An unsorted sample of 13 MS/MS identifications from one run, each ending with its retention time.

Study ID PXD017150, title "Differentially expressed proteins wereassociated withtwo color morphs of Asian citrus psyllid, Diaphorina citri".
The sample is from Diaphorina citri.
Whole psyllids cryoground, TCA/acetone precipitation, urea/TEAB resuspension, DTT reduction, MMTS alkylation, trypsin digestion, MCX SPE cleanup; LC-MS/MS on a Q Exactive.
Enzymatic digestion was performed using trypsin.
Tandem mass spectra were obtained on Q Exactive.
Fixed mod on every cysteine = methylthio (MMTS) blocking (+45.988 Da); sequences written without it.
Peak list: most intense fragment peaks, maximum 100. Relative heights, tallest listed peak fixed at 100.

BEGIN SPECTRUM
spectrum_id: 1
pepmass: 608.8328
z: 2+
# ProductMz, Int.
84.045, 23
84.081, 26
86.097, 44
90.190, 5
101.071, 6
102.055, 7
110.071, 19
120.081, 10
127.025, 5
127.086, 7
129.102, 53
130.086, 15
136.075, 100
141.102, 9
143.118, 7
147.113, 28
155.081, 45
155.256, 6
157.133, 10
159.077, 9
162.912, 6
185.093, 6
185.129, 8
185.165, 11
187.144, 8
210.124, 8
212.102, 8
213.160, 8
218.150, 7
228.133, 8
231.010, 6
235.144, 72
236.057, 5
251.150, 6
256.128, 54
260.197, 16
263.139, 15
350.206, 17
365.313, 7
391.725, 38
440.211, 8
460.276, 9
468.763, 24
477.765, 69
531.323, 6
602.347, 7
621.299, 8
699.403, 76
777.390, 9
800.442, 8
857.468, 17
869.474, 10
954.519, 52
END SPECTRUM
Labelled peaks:
- 147.113: y1 +K
- 260.197: y2 +L
- 460.276: y4 +AE
- 602.347: y6 +AA
- 699.403: y7 +P
- 350.206: y7++
- 800.442: y8 +T
- 857.468: y9 +G
- 954.519: y10 +P
- 477.765: y10++
- 263.139: b2 +VY
- 129.102: y1-H2O
- 130.086: y1-NH3
- 391.725: y8-H2O++
- 468.763: y10-H2O++
- 235.144: a2
- 127.086: int(PG-CO)
- 155.081: int(PG)
- 159.077: int(GT)
- 256.128: int(PGT)
- 440.211: int(PAAAE)
- 84.045: imm(E-H2O)
- 84.081: imm(K-NH3)
- 86.097: imm(L/I)
- 102.055: imm(E)
- 136.075: imm(Y)
Suggested sequence: VYPGTPAAAELK
Assignment confidence: confident
tR = 29.5 min

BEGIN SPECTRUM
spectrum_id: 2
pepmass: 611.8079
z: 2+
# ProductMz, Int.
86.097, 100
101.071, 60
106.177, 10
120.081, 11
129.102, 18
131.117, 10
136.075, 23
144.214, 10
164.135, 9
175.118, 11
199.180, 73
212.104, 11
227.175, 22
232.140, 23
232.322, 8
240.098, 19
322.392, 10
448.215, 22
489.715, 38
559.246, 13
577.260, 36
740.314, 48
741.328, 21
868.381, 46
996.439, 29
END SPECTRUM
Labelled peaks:
- 175.118: y1 +R
- 232.140: y2 +G
- 448.215: y4 +SE
- 577.260: y5 +E
- 740.314: y6 +Y
- 868.381: y7 +Q
- 996.439: y8 +Q
- 227.175: b2 +LL
- 559.246: y5-H2O
- 489.715: y8-H2O++
- 199.180: a2
- 86.097: imm(L/I)
- 101.071: imm(Q)
- 136.075: imm(Y)
Suggested sequence: LLQQYESEGR
Assignment confidence: confident
tR = 22.7 min

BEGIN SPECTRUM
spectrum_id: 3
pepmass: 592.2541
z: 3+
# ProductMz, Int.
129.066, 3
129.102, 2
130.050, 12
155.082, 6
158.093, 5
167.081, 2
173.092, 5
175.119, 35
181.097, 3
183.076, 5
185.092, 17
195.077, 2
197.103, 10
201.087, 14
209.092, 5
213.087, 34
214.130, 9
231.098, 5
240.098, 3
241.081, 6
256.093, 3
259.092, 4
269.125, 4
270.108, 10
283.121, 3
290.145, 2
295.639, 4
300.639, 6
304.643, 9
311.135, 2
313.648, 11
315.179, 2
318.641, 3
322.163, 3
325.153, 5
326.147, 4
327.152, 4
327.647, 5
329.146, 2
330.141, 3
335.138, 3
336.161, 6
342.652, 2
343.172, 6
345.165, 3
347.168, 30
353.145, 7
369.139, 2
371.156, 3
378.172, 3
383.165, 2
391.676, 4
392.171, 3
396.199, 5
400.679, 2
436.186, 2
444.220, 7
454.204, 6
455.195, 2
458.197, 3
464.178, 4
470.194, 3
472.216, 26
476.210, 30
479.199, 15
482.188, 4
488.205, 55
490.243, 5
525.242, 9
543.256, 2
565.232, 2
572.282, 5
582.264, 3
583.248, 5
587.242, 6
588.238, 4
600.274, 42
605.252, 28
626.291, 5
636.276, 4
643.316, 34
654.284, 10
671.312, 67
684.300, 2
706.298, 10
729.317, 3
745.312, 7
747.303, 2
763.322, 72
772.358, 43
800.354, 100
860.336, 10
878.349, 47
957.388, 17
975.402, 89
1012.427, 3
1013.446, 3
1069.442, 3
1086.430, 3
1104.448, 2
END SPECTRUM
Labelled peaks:
- 175.119: y1 +R
- 290.145: y2 +D
- 347.168: y3 +G
- 476.210: y4 +E
- 605.252: y5 +E
- 706.298: y6 +T
- 763.322: y7 +G
- 878.349: y8 +D
- 975.402: y9 +P
- 488.205: y9++
- 1104.448: y10 +E
- 214.130: b2 +GR
- 343.172: b3 +E
- 472.216: b4 +E
- 600.274: b5 +Q
- 300.639: b5++
- 671.312: b6 +A
- 336.161: b6++
- 800.354: b7 +E
- 400.679: b7++
- 1012.427: b9 +PD
- 158.093: y1-NH3
- 330.141: y3-NH3
- 458.197: y4-H2O
- 587.242: y5-H2O
- 745.312: y7-H2O
- 860.336: y8-H2O
- 957.388: y9-H2O
- 479.199: y9-H2O++
- 1086.430: y10-H2O
- 197.103: b2-NH3
- 326.147: b3-NH3
- 454.204: b4-H2O
- 582.264: b5-H2O
- 583.248: b5-NH3
- 654.284: b6-NH3
- 327.152: b6-H2O++
- 327.647: b6-NH3++
- 391.676: b7-H2O++
- 392.171: b7-NH3++
- 315.179: a3
- 444.220: a4
- 572.282: a5
- 643.316: a6
- 772.358: a7
- 173.092: int(AE-CO)
- 183.076: int(AE-H2O)
- 185.092: int(PD-CO)
- 201.087: int(AE)
- 213.087: int(PD)
- 231.098: int(TE)
- 241.081: int(EE-H2O)
- 259.092: int(EE)
- 270.108: int(PDG)
- 311.135: int(EQA-H2O)
- 329.146: int(EQA)
- 371.156: int(PDGT)
- 543.256: int(REEQ)
Suggested sequence: GREEQAEPDGTEEGDR
Assignment confidence: confident
tR = 11.1 min

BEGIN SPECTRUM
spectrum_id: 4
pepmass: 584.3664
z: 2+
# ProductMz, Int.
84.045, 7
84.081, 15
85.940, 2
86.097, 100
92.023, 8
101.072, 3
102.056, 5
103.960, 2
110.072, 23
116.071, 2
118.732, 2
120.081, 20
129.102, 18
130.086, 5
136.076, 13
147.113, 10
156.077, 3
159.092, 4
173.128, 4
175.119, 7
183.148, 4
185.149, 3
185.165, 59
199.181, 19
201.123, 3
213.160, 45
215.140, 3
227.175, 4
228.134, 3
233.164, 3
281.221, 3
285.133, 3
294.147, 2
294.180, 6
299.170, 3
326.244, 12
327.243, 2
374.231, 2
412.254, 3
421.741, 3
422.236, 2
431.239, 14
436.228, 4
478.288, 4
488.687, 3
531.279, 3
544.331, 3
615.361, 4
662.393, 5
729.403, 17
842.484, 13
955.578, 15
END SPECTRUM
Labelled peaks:
- 147.113: y1 +K
- 294.180: y2 +F
- 431.239: y3 +H
- 544.331: y4 +I
- 615.361: y5 +A
- 729.403: y6 +N
- 842.484: y7 +I
- 421.741: y7++
- 955.578: y8 +L
- 478.288: y8++
- 213.160: b2 +LV
- 326.244: b3 +L
- 129.102: y1-H2O
- 130.086: y1-NH3
- 185.165: a2
- 199.181: int(LI-CO)
- 227.175: int(LI)
- 228.134: int(IN)
- 285.133: int(HF)
- 299.170: int(INA)
- 412.254: int(LINA)
- 436.228: int(NAIH)
- 84.081: imm(K-NH3)
- 86.097: imm(L/I)
- 110.072: imm(H)
- 120.081: imm(F)
Suggested sequence: LVLINAIHFK
Assignment confidence: confident
tR = 52.7 min

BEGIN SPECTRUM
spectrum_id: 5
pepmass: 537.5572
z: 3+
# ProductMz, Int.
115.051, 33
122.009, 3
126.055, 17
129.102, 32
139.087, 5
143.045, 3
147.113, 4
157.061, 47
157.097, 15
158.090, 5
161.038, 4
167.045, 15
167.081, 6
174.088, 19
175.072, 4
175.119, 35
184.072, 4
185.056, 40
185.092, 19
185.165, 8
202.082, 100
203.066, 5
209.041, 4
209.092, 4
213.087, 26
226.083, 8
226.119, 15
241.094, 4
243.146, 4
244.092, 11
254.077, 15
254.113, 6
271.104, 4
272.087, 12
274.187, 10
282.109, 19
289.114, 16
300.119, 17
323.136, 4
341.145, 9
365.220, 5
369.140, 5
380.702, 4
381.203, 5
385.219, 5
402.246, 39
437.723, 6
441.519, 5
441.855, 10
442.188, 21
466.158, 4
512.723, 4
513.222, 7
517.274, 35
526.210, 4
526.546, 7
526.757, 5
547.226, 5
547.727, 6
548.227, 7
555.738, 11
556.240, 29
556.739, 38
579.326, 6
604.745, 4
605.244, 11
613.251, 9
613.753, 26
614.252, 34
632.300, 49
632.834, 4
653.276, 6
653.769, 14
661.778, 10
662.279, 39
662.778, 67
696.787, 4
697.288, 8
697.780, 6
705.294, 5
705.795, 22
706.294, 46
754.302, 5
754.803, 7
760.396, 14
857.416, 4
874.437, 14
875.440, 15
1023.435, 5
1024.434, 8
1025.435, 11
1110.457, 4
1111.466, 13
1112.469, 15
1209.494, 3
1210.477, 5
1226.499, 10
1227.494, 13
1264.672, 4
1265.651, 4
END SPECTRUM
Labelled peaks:
- 175.119: y1 +R
- 274.187: y2 +V
- 402.246: y3 +Q
- 517.274: y4 +D
- 632.300: y5 +D
- 760.396: y6 +K
- 380.702: y6++
- 874.437: y7 +N
- 437.723: y7++
- 1023.435: y8 +C
- 555.738: y9++ +S
- 613.251: y10++ +D
- 661.778: y11++ +P
- 441.519: y11+++
- 705.294: y12++ +S
- 202.082: b2 +SN
- 289.114: b3 +S
- 158.090: y1-NH3
- 385.219: y3-NH3
- 857.416: y7-NH3
- 547.226: y9-NH3++
- 696.787: y12-NH3++
- 184.072: b2-H2O
- 185.056: b2-NH3
- 271.104: b3-H2O
- 272.087: b3-NH3
- 369.140: b4-NH3
- 174.088: a2
- 282.109: int(SPD-H2O)
- 300.119: int(SPD)
- 547.727: y9-NH3++ isotope
- 548.227: y9-NH3++ 2nd isotope
- 875.440: y7 isotope
Suggested sequence: SNSPDSCNKDDQVR
Assignment confidence: confident
tR = 12.6 min

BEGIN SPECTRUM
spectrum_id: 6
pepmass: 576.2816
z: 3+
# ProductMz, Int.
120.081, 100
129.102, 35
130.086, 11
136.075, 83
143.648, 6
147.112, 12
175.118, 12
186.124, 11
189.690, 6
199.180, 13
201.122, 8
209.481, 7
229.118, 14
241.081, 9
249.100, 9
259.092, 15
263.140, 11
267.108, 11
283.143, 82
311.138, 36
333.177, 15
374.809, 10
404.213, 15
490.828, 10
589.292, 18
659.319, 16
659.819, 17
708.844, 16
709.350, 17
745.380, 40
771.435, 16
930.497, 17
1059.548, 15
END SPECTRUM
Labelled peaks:
- 147.112: y1 +K
- 333.177: y3 +GE
- 404.213: y4 +A
- 589.292: y6 +NA
- 745.380: y8 +GV
- 930.497: y10 +GK
- 1059.548: y11 +E
- 659.319: y13++ +EE
- 708.844: y14++ +V
- 311.138: b2 +FY
- 129.102: y1-H2O
- 130.086: y1-NH3
- 283.143: a2
- 186.124: int(GK)
- 201.122: int(VE-CO)
- 229.118: int(VE)
- 241.081: int(EE-H2O)
- 259.092: int(EE)
- 263.140: int(YV)
- 120.081: imm(F)
- 136.075: imm(Y)
- 659.819: y13++ isotope
- 709.350: y14++ isotope
Suggested sequence: FYVEEEGKGVNAAGEK
Assignment confidence: confident
tR = 23.4 min

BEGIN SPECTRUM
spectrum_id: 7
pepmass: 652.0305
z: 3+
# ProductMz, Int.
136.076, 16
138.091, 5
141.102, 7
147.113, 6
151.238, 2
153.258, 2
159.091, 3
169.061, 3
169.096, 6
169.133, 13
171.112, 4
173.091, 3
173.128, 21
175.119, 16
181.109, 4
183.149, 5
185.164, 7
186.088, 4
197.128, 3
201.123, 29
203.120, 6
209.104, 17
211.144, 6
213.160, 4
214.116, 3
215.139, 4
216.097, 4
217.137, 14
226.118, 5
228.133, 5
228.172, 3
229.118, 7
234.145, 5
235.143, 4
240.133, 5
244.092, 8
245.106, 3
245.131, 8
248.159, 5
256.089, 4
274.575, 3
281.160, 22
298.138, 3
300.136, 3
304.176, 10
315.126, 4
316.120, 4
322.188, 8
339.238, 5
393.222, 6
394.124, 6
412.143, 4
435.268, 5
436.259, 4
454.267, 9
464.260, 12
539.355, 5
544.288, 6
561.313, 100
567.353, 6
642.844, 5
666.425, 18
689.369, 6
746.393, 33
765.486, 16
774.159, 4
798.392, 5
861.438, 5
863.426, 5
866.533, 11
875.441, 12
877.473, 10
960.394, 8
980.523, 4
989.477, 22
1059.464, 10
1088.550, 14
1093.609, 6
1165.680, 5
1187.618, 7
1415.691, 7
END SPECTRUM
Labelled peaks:
- 175.119: y1 +R
- 322.188: y2 +F
- 393.222: y3 +A
- 464.260: y4 +A
- 561.313: y5 +P
- 281.160: y5++
- 689.369: y6 +Q
- 746.393: y7 +G
- 875.441: y8 +E
- 989.477: y9 +N
- 1088.550: y10 +V
- 1187.618: y11 +V
- 877.473: y16++
- 201.123: b2 +VT
- 539.355: b5 +PLK
- 866.533: b8 +DIV
- 304.176: y2-H2O
- 544.288: y5-NH3
- 173.128: a2
- 141.102: int(PA-CO)
- 169.096: int(PA)
- 183.149: int(PL-CO)
- 185.164: int(IV-CO)
- 186.088: int(GQ)
- 211.144: int(PL)
- 213.160: int(IV)
- 214.116: int(VN)
- 216.097: int(NE-CO)
- 226.118: int(QP)
- 229.118: int(DI)
- 240.133: int(PAA)
- 244.092: int(NE)
- 339.238: int(PLK)
- 454.267: int(PLKD)
- 567.353: int(PLKDI)
Suggested sequence: VTPLKDIVVNEGQPAAFR
Assignment confidence: confident
tR = 45.8 min

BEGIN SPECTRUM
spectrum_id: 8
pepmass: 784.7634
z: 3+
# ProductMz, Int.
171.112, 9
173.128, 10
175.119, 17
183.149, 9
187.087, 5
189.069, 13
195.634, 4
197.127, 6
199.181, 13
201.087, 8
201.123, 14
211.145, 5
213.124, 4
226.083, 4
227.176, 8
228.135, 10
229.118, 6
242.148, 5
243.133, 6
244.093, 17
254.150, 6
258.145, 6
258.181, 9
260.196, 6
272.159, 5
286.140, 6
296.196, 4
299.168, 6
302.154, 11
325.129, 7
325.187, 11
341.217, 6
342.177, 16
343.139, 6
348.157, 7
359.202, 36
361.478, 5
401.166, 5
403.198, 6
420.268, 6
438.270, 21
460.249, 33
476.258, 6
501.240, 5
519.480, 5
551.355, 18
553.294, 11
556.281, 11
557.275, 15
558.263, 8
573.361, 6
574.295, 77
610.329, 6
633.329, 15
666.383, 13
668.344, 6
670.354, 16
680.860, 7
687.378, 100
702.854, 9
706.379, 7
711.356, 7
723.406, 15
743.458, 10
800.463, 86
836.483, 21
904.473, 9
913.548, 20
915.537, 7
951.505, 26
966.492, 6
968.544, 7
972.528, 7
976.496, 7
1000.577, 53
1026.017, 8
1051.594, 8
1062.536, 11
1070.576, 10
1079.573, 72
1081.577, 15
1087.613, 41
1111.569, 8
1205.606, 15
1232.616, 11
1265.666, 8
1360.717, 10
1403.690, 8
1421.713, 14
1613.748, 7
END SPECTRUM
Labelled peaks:
- 175.119: y1 +R
- 359.202: y3 +PS
- 460.249: y4 +T
- 574.295: y5 +N
- 687.378: y6 +L
- 800.463: y7 +L
- 913.548: y8 +L
- 1000.577: y9 +S
- 1087.613: y10 +S
- 211.145: b2 +LP
- 438.270: b4 +LN
- 551.355: b5 +I
- 666.383: b6 +D
- 723.406: b7 +G
- 836.483: b8 +L
- 951.505: b9 +D
- 1079.573: b10 +Q
- 1265.666: b11 +W
- 342.177: y3-NH3
- 556.281: y5-H2O
- 557.275: y5-NH3
- 670.354: y6-NH3
- 1070.576: y10-NH3
- 1111.569: y20-NH3++
- 706.379: b7-NH3
- 1062.536: b10-NH3
- 1421.713: b13-H2O
- 183.149: a2
- 171.112: int(GL)
- 173.128: int(SL-CO)
- 199.181: int(LL-CO)
- 201.123: int(SL)
- 227.176: int(LL)
- 228.135: int(LN)
- 229.118: int(ID)
- 244.093: int(DQ)
- 286.140: int(IDG)
- 325.187: int(PLN)
- 341.217: int(LNI)
- 401.166: int(DGLD)
- 553.294: int(PLNID)
Suggested sequence: LPLNIDGLDQWSSLLLNTPSR
Assignment confidence: fairly confident
tR = 88.9 min

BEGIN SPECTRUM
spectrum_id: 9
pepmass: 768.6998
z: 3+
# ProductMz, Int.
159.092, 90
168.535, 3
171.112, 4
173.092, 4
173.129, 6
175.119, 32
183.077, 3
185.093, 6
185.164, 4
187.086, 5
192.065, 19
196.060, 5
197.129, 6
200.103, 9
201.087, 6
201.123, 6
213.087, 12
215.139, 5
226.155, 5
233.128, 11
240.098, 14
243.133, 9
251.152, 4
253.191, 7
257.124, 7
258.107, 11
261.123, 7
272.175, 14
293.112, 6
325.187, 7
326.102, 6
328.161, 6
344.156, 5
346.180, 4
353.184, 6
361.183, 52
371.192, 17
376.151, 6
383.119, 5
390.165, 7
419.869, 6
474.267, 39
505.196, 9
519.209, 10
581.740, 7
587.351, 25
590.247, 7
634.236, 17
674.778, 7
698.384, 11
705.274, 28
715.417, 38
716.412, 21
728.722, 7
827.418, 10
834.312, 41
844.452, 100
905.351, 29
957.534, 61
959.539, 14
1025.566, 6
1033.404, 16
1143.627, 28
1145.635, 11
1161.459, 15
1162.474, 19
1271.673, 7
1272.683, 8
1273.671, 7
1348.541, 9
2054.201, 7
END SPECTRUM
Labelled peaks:
- 175.119: y1 +R
- 361.183: y3 +GE
- 474.267: y4 +I
- 587.351: y5 +I
- 715.417: y6 +Q
- 844.452: y7 +E
- 957.534: y8 +I
- 1271.673: y10 +QW
- 213.087: b2 +DP
- 376.151: b3 +Y
- 505.196: b4 +E
- 634.236: b5 +E
- 705.274: b6 +A
- 834.312: b7 +E
- 905.351: b8 +A
- 1033.404: b9 +Q
- 1161.459: b10 +Q
- 344.156: y3-NH3
- 698.384: y6-NH3
- 827.418: y7-NH3
- 185.093: a2
- 171.112: int(IG)
- 173.092: int(EA-CO)
- 183.077: int(EA-H2O)
- 200.103: int(AQ)
- 201.087: int(EA)
- 215.139: int(IE-CO)
- 233.128: int(PY-CO)
- 240.098: int(EQ-H2O)
- 243.133: int(IE)
- 257.124: int(QQ)
- 258.107: int(EQ)
- 261.123: int(PY)
- 293.112: int(YE)
- 328.161: int(AQQ)
- 353.184: int(IEQ-H2O)
- 371.192: int(IEQ)
- 390.165: int(PYE)
- 519.209: int(PYEE)
- 590.247: int(PYEEA)
- 159.092: imm(W)
- 1272.683: y10 isotope
Suggested sequence: DPYEEAEAQQWIEQIIGER
Assignment confidence: confident
tR = 88.3 min

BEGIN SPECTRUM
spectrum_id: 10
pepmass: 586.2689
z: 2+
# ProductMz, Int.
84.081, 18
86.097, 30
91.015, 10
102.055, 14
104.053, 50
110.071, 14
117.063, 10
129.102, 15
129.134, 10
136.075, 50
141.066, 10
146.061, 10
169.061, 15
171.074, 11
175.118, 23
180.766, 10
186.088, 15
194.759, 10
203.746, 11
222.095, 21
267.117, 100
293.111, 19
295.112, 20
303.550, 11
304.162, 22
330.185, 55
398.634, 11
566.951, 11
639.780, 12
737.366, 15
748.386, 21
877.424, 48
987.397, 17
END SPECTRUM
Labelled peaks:
- 175.118: y1 +R
- 304.162: y2 +E
- 748.386: y6
- 877.424: y7 +E
- 295.112: b2 +MY
- 267.117: a2
- 293.111: int(YE)
- 86.097: imm(L/I)
- 102.055: imm(E)
- 104.053: imm(M)
- 136.075: imm(Y)
Suggested sequence: MYETTLEER
Assignment confidence: fairly confident
tR = 25.0 min

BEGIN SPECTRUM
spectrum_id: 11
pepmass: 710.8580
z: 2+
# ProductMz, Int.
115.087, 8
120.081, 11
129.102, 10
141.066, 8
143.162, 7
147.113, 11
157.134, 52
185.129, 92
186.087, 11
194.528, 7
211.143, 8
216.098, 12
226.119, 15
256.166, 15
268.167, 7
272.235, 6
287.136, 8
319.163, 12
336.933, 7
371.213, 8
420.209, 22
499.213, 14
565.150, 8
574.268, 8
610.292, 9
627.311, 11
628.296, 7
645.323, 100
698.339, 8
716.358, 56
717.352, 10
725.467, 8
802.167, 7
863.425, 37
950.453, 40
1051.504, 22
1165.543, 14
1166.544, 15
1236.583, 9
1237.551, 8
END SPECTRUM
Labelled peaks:
- 147.113: y1 +K
- 319.163: y3 +GD
- 420.209: y4 +T
- 645.323: y6 +PQ
- 716.358: y7 +A
- 863.425: y8 +F
- 950.453: y9 +S
- 1051.504: y10 +T
- 1165.543: y11 +N
- 1236.583: y12 +A
- 185.129: b2 +LA
- 256.166: b3 +A
- 129.102: y1-H2O
- 627.311: y6-H2O
- 628.296: y6-NH3
- 698.339: y7-H2O
- 574.268: y11-H2O++
- 610.292: y12-NH3++
- 157.134: a2
- 186.087: int(AN)
- 216.098: int(NT)
- 226.119: int(PQ)
- 287.136: int(ANT)
- 499.213: int(PQTGD)
- 120.081: imm(F)
- 1166.544: y11 isotope
Suggested sequence: LAANTSFAPQTGDK
Assignment confidence: confident
tR = 24.9 min

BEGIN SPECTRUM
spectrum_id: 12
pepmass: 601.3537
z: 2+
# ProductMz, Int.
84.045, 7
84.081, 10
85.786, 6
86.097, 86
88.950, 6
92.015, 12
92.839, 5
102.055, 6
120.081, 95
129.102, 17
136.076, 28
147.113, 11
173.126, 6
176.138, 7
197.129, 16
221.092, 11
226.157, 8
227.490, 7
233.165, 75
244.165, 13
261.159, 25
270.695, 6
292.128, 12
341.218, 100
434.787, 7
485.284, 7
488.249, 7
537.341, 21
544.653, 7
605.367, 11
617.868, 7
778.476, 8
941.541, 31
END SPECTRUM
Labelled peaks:
- 147.113: y1 +K
- 244.165: y2 +P
- 341.218: y3 +P
- 537.341: y5 +PV
- 778.476: y8 +GAI
- 941.541: y9 +Y
- 261.159: b2 +FL
- 129.102: y1-H2O
- 226.157: y2-H2O
- 233.165: a2
- 197.129: int(PV)
- 221.092: int(YG)
- 292.128: int(YGA)
- 84.081: imm(K-NH3)
- 86.097: imm(L/I)
- 120.081: imm(F)
- 136.076: imm(Y)
Suggested sequence: FLYGAIPVPPK
Assignment confidence: confident
tR = 51.5 min

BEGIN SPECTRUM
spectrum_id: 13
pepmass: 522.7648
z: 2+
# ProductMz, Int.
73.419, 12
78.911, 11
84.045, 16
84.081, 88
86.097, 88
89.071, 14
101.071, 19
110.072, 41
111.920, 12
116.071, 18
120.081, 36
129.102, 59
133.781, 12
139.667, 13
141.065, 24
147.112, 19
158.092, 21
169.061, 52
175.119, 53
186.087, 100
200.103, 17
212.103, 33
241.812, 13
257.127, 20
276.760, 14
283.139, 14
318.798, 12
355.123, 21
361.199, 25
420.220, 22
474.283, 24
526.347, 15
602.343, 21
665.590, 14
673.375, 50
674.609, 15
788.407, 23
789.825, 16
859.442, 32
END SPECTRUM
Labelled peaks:
- 175.119: y1 +R
- 361.199: y2 +W
- 474.283: y3 +L
- 602.343: y4 +Q
- 673.375: y5 +A
- 788.407: y6 +D
- 859.442: y7 +A
- 186.087: b2 +AN
- 257.127: b3 +A
- 169.061: b2-NH3
- 355.123: b4-NH3
- 158.092: a2
- 200.103: int(AQ)
- 84.045: imm(Q-NH3)
- 86.097: imm(L/I)
- 101.071: imm(Q)
Suggested sequence: ANADAQLWR
Assignment confidence: confident
tR = 26.9 min